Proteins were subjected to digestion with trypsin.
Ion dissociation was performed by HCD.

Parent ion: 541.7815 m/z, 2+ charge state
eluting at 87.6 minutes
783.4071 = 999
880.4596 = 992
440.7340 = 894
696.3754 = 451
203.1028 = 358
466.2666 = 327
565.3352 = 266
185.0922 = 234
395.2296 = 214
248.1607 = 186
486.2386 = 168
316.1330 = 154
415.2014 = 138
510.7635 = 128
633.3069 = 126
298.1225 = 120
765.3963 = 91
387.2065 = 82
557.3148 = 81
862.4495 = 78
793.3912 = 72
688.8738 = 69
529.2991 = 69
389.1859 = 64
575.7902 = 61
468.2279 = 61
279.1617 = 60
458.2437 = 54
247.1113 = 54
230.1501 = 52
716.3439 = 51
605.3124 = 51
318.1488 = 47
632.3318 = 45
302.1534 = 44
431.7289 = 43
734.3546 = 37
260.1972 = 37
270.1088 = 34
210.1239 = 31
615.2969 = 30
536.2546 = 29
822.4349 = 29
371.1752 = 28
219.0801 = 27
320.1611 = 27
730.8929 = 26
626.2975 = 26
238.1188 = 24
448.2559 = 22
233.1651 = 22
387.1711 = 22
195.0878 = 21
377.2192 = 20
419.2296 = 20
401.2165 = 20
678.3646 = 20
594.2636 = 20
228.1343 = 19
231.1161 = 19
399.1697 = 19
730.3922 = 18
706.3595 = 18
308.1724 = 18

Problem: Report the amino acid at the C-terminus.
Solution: K, that is, lysine.

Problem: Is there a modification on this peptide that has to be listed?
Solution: No.

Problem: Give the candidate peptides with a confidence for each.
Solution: TTPSMVAFTK
Probability correct: 0.99
Also possible: none

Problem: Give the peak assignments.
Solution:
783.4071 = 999 [y7]
880.4596 = 992 [y8]
440.7340 = 894 [y8^2]
696.3754 = 451 [y6]
203.1028 = 358 [b2]
466.2666 = 327 [y4]
565.3352 = 266 [y5]
185.0922 = 234 [b2-H2O]
395.2296 = 214 [y3]
248.1607 = 186 [y2]
486.2386 = 168 [int PSMVA]
316.1330 = 154 [int PSM]
415.2014 = 138 [int PSMV]
510.7635 = 128 [unassigned]
633.3069 = 126 [int PSMVAF]
298.1225 = 120 [int PSM-H2O]
765.3963 = 91 [y7-H2O]
387.2065 = 82 [unassigned]
557.3148 = 81 [unassigned]
862.4495 = 78 [y8-H2O]
793.3912 = 72 [unassigned]
688.8738 = 69 [unassigned]
529.2991 = 69 [unassigned]
389.1859 = 64 [int SMVA]
575.7902 = 61 [unassigned]
468.2279 = 61 [unassigned]
279.1617 = 60 [unassigned]
458.2437 = 54 [unassigned]
247.1113 = 54 [unassigned]
230.1501 = 52 [y2-H2O]
716.3439 = 51 [unassigned]
605.3124 = 51 [unassigned]
318.1488 = 47 [int SMV]
632.3318 = 45 [unassigned]
302.1534 = 44 [int MVA]
431.7289 = 43 [y8-H2O^2]
734.3546 = 37 [unassigned]
260.1972 = 37 [unassigned]
270.1088 = 34 [unassigned]
210.1239 = 31 [unassigned]
615.2969 = 30 [unassigned]
536.2546 = 29 [unassigned]
822.4349 = 29 [unassigned]
371.1752 = 28 [unassigned]
219.0801 = 27 [int SM]
320.1611 = 27 [int AFT]
730.8929 = 26 [unassigned]
626.2975 = 26 [unassigned]
238.1188 = 24 [unassigned]
448.2559 = 22 [y4-H2O]
233.1651 = 22 [unassigned]
387.1711 = 22 [unassigned]
195.0878 = 21 [unassigned]
377.2192 = 20 [y3-H2O]
419.2296 = 20 [int VAFT]
401.2165 = 20 [unassigned]
678.3646 = 20 [y6-H2O]
594.2636 = 20 [unassigned]
228.1343 = 19 [unassigned]
231.1161 = 19 [int MV]
399.1697 = 19 [unassigned]
730.3922 = 18 [unassigned]
706.3595 = 18 [unassigned]
308.1724 = 18 [unassigned]